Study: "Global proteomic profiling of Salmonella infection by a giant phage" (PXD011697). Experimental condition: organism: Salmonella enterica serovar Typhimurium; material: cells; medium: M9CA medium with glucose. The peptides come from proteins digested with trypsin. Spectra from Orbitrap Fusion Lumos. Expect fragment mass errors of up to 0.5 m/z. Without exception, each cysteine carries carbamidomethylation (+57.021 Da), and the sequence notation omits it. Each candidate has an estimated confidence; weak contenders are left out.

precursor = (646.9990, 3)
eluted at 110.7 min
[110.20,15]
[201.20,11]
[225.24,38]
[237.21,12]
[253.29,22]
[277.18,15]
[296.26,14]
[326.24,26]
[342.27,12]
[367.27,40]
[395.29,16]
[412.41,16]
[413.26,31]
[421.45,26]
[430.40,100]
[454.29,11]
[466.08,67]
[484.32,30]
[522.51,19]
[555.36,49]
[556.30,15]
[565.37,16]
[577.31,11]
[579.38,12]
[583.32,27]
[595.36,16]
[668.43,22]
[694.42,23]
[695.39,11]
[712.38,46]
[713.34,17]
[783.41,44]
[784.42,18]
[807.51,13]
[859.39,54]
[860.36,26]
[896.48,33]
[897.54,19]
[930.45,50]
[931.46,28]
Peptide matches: {"(+26.02)-LLNSEEM(+15.99)ALLDIAASHVA": "90%"}
Monoisotopic mass: 1937.9768 Da
Precursor error: -0.9 ppm
Bond coverage: 14 of 17
Observed mass: 1937.975 Da
Ion assignments: 326.24 = y3, 413.26 = y4, 484.32 = y5, 555.36 = y6, 668.43 = y7, 783.41 = y8, 896.48 = y9, 253.29 = b2, 367.27 = b3, 454.29 = b4, 583.32 = b5, 712.38 = b6, 859.39 = b7, 430.40 = b7^2, 930.45 = b8, 522.51 = b9^2, 807.51 = b15^2, 395.29 = y4-H2O, 565.37 = b5-H2O, 694.42 = b6-H2O, 225.24 = a2, 110.20 = immonium H, 556.30 = y6 M+1, 713.34 = b6 M+1, 784.42 = y8 M+1, 860.36 = b7 M+1, 897.54 = y9 M+1, 931.46 = b8 M+1